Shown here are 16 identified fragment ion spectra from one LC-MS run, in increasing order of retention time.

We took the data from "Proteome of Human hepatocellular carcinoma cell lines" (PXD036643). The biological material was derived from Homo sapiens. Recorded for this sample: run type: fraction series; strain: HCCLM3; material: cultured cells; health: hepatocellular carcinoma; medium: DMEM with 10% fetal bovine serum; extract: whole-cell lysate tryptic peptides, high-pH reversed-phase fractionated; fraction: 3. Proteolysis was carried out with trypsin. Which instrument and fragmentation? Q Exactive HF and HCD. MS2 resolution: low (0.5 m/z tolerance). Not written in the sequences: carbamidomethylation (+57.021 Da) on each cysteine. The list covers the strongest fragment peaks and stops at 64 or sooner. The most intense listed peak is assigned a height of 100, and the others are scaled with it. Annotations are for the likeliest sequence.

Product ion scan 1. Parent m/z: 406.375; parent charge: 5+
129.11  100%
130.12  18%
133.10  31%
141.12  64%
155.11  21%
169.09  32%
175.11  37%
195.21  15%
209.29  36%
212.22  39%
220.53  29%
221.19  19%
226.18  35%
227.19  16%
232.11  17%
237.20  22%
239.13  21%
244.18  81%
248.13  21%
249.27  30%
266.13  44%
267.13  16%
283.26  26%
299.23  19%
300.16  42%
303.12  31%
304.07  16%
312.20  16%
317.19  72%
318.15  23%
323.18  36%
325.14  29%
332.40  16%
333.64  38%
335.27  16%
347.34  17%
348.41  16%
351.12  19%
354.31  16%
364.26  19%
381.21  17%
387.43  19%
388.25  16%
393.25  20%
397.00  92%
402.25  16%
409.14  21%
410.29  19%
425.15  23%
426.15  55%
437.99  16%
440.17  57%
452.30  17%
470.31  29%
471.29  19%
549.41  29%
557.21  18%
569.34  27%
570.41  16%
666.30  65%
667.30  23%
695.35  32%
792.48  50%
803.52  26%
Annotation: 666.30 [y6]; 440.17 [y4]; 426.15 [b3]; 266.13 [b2]; 333.64 [y6++]; 175.11 [y1]; 303.12 [y3]; 569.34 [y5]; 667.30 [y6 isotope]; 248.13 [b2-H2O]; 557.21 [b4]; 232.11 [y2]
Best hit: HQCMCGNTHVHPEHAGR
Posterior probability: 99%
Other contenders: none

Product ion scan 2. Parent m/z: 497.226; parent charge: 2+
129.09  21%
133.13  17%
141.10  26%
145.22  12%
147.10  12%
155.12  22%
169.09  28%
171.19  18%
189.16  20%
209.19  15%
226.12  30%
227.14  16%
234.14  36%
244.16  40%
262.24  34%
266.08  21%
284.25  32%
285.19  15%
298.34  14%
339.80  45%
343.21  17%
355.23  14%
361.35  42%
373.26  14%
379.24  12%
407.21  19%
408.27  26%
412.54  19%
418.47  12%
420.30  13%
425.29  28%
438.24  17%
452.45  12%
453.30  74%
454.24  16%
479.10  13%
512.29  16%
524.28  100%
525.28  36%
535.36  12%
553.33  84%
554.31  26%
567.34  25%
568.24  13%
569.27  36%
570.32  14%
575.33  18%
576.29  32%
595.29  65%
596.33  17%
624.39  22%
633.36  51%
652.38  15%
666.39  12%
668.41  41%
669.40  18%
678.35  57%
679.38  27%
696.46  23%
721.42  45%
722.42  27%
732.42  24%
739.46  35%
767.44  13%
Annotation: 633.36 [y6]; 361.35 [b3]; 244.16 [b2-H2O]; 234.14 [a2]; 262.24 [b2]; 576.29 [y5]; 408.27 [y3]; 732.42 [y7]; 129.09 [y1-H2O]; 133.13 [a1]; 343.21 [b3-H2O]; 147.10 [y1]
Best hit: CTVGPAM[Oxidation]NK
Posterior probability: 99%
Other contenders: none

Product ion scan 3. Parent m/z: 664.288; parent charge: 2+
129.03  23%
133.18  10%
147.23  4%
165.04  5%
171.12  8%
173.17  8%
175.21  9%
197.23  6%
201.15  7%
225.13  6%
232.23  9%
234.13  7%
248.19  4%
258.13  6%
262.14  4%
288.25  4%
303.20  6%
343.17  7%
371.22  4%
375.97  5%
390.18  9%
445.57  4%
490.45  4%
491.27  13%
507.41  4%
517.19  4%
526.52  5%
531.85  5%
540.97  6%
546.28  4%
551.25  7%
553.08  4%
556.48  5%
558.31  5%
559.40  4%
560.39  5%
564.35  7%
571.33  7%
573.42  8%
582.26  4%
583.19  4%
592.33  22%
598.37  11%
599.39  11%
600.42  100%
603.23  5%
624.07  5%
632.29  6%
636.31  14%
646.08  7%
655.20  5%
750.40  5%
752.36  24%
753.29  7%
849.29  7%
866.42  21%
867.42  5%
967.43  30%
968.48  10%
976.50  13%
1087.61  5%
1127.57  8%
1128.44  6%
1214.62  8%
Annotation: 967.43 [y9]; 752.36 [y7]; 592.33 [y6]; 866.42 [y8]; 491.27 [y5]; 968.48 [y9 isotope]; 390.18 [y4]; 232.23 [y2]; 175.21 [y1]; 1214.62 [y11]; 173.17 [a2]; 1127.57 [y10]; 201.15 [b2]; 564.35 [y10++]; 343.17 [b3-H2O]; 849.29 [y8-NH3]; 753.29 [y7 isotope]; 303.20 [y3]; 1128.44 [y10 isotope]; 558.31 [b5-H2O]; 867.42 [y8 isotope]
Best hit: LSCTNCTTSAGR
Posterior probability: 99%
Other contenders: none

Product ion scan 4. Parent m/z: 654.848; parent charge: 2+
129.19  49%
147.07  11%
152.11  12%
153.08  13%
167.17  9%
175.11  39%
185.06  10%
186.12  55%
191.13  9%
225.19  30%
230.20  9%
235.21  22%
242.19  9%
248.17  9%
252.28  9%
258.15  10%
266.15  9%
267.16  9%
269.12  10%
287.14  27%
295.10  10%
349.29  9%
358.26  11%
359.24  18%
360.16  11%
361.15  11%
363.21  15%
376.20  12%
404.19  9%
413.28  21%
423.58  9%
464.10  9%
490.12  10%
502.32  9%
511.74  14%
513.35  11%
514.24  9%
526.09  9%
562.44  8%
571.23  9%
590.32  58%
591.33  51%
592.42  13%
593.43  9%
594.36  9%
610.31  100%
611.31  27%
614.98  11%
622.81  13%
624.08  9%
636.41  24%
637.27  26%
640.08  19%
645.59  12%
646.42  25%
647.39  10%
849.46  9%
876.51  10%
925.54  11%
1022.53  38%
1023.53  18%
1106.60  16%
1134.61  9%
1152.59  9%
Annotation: 610.31 [y5]; 186.12 [b2]; 129.19 [y1-H2O]; 1022.53 [y9]; 287.14 [b3]; 611.31 [y5 isotope]; 1023.53 [y9 isotope]; 359.24 [y3-NH3]; 363.21 [y6++]; 511.74 [y9++]; 376.20 [y3]; 513.35 [y4]; 925.54 [y8]; 147.07 [y1]; 358.26 [y3-H2O]; 269.12 [b3-H2O]; 248.17 [y2]; 230.20 [y2-H2O]; 562.44 [y10++]
Best hit: GKTPSLDPHQTK
Posterior probability: 99%
Other contenders: none

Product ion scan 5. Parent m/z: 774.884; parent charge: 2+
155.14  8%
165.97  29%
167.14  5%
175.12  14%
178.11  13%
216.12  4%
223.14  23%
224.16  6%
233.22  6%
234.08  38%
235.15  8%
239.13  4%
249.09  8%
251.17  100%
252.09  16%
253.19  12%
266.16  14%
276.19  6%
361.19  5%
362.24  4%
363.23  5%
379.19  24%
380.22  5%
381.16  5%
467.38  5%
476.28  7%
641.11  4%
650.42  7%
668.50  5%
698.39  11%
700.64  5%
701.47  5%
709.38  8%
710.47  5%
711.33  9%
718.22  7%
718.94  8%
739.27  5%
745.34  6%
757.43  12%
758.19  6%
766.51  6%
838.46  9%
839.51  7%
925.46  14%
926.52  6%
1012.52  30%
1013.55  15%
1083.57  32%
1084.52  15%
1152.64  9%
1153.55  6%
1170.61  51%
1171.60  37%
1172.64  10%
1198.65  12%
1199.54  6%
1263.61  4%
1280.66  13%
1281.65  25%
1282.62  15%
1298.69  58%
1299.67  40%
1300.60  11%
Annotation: 251.17 [b2]; 1298.69 [y13]; 1170.61 [y12]; 1299.67 [y13 isotope]; 1171.60 [y12 isotope]; 1083.57 [y11]; 1012.52 [y10]; 1281.65 [y13-NH3]; 379.19 [b3]; 223.14 [a2]; 1282.62 [y13-NH3 isotope]; 1013.55 [y10 isotope]; 1084.52 [y11 isotope]; 925.46 [y9]; 175.12 [y1]; 1280.66 [y13-H2O]; 838.46 [y8]; 1152.64 [y12-H2O]; 711.33 [b7]; 709.38 [y14-H2O++]; 650.42 [y6]; 476.28 [y4]; 926.52 [y9 isotope]; 276.19 [y2]; 233.22 [b2-H2O]; 361.19 [b3-H2O]; 380.22 [b3 isotope]; 363.23 [y3]
Best hit: LHQSASSSTSSLSTR
Posterior probability: 99%
Other contenders: none

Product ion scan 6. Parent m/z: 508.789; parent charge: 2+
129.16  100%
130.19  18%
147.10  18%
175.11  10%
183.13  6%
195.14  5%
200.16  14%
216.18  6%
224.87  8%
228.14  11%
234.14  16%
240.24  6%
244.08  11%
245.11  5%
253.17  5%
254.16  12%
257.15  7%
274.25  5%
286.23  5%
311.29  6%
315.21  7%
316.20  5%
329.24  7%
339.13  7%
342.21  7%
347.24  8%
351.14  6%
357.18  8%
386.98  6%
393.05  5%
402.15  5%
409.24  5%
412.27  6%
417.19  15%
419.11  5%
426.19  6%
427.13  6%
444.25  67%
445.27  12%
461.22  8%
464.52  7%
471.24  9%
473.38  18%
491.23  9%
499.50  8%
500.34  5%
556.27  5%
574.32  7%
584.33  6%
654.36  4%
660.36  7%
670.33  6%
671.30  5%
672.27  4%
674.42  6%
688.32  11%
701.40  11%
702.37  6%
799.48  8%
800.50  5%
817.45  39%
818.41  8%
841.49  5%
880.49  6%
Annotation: 129.16 [y1-H2O]; 444.25 [y4-NH3]; 817.45 [y7]; 147.10 [y1]; 473.38 [y8++]; 234.14 [y2]; 200.16 [b2]; 445.27 [y4-NH3 isotope]; 688.32 [y6]; 818.41 [y7 isotope]; 799.48 [y7-H2O]; 347.24 [y3]; 461.22 [y4]; 574.32 [y5]; 183.13 [b2-NH3]; 426.19 [b4-NH3]; 216.18 [y2-H2O]; 670.33 [b6]; 556.27 [b5]; 409.24 [y7++]
Best hit: AKENLNLSK
Posterior probability: 99%
Other contenders: none

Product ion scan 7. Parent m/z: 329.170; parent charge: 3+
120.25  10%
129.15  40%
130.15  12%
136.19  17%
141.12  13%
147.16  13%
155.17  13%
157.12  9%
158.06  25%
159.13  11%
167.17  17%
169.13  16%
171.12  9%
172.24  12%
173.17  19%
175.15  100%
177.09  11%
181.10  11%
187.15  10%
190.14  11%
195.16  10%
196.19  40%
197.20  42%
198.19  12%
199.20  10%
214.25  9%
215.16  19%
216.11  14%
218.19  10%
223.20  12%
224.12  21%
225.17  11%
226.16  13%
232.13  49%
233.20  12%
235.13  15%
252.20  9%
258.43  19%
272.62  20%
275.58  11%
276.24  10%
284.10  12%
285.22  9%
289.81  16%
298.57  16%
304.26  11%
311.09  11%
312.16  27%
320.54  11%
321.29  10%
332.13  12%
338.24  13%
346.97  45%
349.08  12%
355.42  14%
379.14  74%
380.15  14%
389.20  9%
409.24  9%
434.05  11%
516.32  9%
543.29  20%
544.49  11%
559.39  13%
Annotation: 175.15 [y1]; 379.14 [y3]; 232.13 [y2]; 380.15 [y3 isotope]; 304.26 [b5++]; 516.32 [y4]
Best hit: QLNNHFGR
Posterior probability: 99%
Other contenders: none

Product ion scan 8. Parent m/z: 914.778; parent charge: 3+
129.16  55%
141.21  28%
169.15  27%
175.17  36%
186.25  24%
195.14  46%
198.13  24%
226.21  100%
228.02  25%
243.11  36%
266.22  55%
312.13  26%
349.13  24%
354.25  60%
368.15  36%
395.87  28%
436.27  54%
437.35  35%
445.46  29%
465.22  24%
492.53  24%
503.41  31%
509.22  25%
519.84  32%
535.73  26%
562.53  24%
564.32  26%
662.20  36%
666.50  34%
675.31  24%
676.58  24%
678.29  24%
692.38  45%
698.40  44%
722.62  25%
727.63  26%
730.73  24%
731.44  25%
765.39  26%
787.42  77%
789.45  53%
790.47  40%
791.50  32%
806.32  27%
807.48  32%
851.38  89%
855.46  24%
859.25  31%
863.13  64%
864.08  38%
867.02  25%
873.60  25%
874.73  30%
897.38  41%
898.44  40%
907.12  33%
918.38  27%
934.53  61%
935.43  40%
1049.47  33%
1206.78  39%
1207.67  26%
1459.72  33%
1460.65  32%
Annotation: 863.13 [y16++]; 934.53 [y8]; 692.38 [y6]; 935.43 [y8 isotope]; 175.17 [y1]; 1459.72 [y13]; 1049.47 [y9]; 1460.65 [y13 isotope]; 806.32 [y7]; 228.02 [b4++]; 873.60 [b8-NH3]; 730.73 [y13++]; 675.31 [y6-NH3]
Best hit: NDPKPLPQQPPAPANQDQNSSQNTR
Posterior probability: 90%
Other contenders: none

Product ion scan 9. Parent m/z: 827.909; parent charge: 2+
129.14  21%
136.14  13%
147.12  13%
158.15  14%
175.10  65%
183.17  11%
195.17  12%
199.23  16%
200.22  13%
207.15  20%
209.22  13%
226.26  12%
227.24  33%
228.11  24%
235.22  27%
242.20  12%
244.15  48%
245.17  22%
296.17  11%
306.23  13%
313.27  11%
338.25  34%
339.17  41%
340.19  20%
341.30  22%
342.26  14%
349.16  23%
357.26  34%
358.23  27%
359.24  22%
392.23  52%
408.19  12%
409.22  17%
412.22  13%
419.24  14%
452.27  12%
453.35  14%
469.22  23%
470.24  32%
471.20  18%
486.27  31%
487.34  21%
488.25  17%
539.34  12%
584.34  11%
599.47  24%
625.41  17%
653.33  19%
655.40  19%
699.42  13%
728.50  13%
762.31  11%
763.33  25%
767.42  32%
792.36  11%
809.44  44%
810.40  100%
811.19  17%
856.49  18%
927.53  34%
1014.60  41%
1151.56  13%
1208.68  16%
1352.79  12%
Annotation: 175.10 [y1]; 1014.60 [y9]; 927.53 [y8]; 486.27 [y4]; 599.47 [y5]; 856.49 [y7]; 1208.68 [y11]; 419.24 [a5]; 158.15 [y1-NH3]; 1151.56 [y10 or b12-H2O]; 728.50 [y6]; 1352.79 [y13]
Best hit: NSTGSGHSAQELPTIR
Posterior probability: 99%
Other contenders: none

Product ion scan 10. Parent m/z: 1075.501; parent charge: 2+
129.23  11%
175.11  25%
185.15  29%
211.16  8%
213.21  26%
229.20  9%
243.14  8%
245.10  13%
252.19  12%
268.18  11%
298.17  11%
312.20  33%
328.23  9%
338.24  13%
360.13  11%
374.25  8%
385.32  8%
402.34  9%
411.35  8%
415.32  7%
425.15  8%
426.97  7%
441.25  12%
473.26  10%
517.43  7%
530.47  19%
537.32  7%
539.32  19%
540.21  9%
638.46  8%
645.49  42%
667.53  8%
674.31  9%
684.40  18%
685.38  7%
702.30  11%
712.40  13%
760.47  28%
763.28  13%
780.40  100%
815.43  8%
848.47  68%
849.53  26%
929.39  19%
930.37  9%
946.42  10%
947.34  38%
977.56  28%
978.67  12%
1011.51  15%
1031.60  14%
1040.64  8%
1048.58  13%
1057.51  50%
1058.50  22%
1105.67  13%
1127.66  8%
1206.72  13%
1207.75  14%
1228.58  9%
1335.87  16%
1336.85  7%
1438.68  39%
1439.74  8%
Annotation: 780.40 [y6]; 1438.68 [y12]; 312.20 [y2]; 175.11 [y1]; 684.40 [a6]; 763.28 [y6-NH3]; 712.40 [b6]; 441.25 [y3]; 268.18 [b3-H2O]; 1228.58 [y10]; 1439.74 [y12 isotope]; 1127.66 [y9]; 415.32 [b4]
Best hit: ATLECHPLTMTDPIEEHR
Posterior probability: 90%
Other contenders: none

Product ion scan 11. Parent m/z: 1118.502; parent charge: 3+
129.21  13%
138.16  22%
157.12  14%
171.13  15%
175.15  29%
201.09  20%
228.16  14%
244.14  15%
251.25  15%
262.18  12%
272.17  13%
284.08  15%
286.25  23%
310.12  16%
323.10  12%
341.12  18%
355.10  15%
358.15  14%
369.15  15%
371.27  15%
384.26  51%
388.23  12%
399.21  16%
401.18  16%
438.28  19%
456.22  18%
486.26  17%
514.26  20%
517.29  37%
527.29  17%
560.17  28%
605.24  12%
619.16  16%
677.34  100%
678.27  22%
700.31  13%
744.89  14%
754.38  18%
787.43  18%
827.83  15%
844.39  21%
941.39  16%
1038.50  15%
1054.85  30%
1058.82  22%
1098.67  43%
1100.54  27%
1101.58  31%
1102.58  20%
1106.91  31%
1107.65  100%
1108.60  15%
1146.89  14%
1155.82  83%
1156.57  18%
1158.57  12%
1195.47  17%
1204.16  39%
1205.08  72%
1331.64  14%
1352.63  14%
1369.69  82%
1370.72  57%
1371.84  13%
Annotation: 1155.82 [y20++ or b22++]; 1369.69 [y12]; 1370.72 [y12 isotope]; 1098.67 [b21++]; 1204.16 [y21++]; 517.29 [a6]; 1106.91 [y19++]; 175.15 [y1]; 1058.82 [y18++]; 456.22 [b5-H2O]; 341.12 [b4-H2O]; 787.43 [y7]; 486.26 [y4]; 527.29 [b6-H2O]; 399.21 [y3]; 171.13 [b2-H2O]; 284.08 [b3-H2O]; 157.12 [y1-H2O]; 1352.63 [y12-NH3]; 700.31 [y6]; 1158.57 [y10]; 262.18 [y2]
Best hit: STLGDAEASDPPPPYSDFHPNNQESTLSHSR
Posterior probability: 90%
Other contenders: none

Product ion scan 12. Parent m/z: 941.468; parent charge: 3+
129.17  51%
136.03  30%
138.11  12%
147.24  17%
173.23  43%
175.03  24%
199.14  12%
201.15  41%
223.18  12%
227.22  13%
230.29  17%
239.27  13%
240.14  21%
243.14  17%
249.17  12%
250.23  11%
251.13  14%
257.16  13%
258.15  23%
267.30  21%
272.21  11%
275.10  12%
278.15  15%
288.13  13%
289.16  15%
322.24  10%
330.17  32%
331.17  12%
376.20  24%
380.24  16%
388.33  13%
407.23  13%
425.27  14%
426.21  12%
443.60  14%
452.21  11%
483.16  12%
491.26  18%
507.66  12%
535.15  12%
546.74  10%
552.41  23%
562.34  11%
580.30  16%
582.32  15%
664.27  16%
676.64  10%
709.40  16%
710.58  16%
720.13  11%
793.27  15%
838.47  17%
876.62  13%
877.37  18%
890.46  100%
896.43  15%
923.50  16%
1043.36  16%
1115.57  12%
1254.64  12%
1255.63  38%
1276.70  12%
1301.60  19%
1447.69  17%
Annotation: 890.46 [y8]; 175.03 [y1]; 258.15 [b2]; 240.14 [b2-H2O]; 230.29 [a2]; 1447.69 [y14]; 923.50 [b8-H2O]; 664.27 [y6]; 793.27 [y7]; 1276.70 [y12]; 483.16 [b4]; 1115.57 [b21++]; 546.74 [y10++]
Best hit: KEKPELSEPSHLNGPSSDPEAAFLSR
Posterior probability: 90%
Other contenders: none

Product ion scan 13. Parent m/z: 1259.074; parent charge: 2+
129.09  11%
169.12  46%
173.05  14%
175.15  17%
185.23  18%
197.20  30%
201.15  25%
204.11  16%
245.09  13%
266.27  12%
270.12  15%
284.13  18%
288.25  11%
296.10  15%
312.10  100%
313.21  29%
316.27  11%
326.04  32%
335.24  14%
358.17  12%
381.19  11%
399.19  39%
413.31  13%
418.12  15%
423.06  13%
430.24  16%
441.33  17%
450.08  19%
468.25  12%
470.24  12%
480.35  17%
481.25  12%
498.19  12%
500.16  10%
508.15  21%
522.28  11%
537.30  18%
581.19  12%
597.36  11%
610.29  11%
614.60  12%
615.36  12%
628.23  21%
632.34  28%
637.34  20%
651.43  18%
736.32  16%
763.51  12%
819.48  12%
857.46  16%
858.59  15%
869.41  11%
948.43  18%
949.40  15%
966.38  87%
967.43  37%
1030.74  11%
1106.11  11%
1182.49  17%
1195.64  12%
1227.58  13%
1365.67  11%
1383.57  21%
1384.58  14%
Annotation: 966.38 [y9]; 967.43 [y9 isotope]; 201.15 [b2]; 1383.57 [y13]; 450.08 [y4]; 537.30 [y5]; 651.43 [y6]; 948.43 [y9-H2O]; 1182.49 [y11]; 204.11 [y2]; 270.12 [b3-H2O]; 173.05 [a2]; 1384.58 [y13 isotope]; 335.24 [y3]; 288.25 [b3]; 129.09 [y1-H2O]; 869.41 [y8]
Best hit: SLSPVDPVEPISNSEPSMNSDMGK
Posterior probability: 90%
Other contenders: none

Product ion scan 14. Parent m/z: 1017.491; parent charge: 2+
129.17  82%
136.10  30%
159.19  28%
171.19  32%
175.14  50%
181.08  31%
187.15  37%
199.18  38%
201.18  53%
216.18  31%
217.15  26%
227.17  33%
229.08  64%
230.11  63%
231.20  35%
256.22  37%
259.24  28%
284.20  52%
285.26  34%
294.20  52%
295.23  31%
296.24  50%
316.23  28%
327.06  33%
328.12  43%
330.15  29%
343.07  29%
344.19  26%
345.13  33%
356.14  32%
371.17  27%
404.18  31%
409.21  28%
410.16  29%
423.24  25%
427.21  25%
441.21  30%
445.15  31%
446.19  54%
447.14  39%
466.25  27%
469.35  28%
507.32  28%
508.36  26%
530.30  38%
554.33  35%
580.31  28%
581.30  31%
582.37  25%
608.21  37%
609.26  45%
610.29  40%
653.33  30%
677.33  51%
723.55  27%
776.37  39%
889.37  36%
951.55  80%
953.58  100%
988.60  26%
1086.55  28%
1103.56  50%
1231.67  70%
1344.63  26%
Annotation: 1231.67 [y10]; 446.19 [a4]; 677.33 [y5]; 175.14 [y1]; 1103.56 [y9]; 328.12 [b3-H2O]; 776.37 [y6]; 889.37 [y7]; 404.18 [y3]; 259.24 [b2]; 159.19 [immonium W]; 1086.55 [y9-NH3]; 466.25 [b8++]; 988.60 [y8]; 1344.63 [y11]
Best hit: EESQSEIKDVLVWSNDR
Posterior probability: 99%
Other contenders: none

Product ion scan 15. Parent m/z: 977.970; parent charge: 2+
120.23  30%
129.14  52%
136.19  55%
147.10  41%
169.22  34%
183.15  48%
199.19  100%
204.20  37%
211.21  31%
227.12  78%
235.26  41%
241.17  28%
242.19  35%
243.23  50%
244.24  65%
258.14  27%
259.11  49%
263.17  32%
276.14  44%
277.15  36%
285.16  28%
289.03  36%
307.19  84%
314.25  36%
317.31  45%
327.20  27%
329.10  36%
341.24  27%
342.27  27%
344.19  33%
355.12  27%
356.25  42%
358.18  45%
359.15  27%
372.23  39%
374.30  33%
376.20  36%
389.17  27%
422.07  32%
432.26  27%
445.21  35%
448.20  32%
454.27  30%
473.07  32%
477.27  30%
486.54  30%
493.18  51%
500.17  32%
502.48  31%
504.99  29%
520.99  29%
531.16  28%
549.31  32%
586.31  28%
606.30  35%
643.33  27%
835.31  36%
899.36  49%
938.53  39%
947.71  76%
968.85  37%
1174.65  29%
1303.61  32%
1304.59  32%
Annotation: 199.19 [a2]; 227.12 [b2]; 129.14 [y1-H2O]; 317.31 [y3]; 356.25 [b3]; 147.10 [y1]; 968.85 [precursor-H2O++]; 204.20 [y2]; 448.20 [y4]; 549.31 [y5]; 120.23 [immonium F]
Best hit: ILEEFDVEEQSSTMLGK
Posterior probability: 90%
Other contenders: none

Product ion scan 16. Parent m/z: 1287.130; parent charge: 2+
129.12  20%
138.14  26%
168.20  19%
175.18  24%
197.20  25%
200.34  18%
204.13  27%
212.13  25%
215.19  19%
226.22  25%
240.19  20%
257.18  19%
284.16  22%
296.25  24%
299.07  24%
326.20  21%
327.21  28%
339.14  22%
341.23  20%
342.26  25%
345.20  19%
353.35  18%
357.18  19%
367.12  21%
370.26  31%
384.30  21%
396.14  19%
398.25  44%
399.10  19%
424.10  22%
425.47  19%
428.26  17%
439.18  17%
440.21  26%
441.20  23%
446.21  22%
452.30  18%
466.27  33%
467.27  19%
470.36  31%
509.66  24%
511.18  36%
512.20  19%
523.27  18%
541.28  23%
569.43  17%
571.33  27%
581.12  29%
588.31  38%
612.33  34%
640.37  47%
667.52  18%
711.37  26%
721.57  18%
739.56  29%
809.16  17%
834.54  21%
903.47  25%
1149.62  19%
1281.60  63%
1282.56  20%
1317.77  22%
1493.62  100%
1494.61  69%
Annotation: 1493.62 [y14]; 1494.61 [y14 isotope]; 1281.60 [y12]; 640.37 [b7]; 398.25 [b5]; 588.31 [y6]; 511.18 [b6]; 612.33 [a7]; 370.26 [a5]; 739.56 [b8]; 327.21 [y3-H2O]; 571.33 [y6-NH3]; 711.37 [a8]; 903.47 [y9]; 175.18 [y1]; 446.21 [y4]; 129.12 [b2]; 1282.56 [y12 isotope]; 345.20 [y3]; 257.18 [a4 or y2-NH3]; 428.26 [y4-H2O]
Best hit: AGVGLLEVVLEPDMSCGEEAATAVR
Posterior probability: 99%
Other contenders: none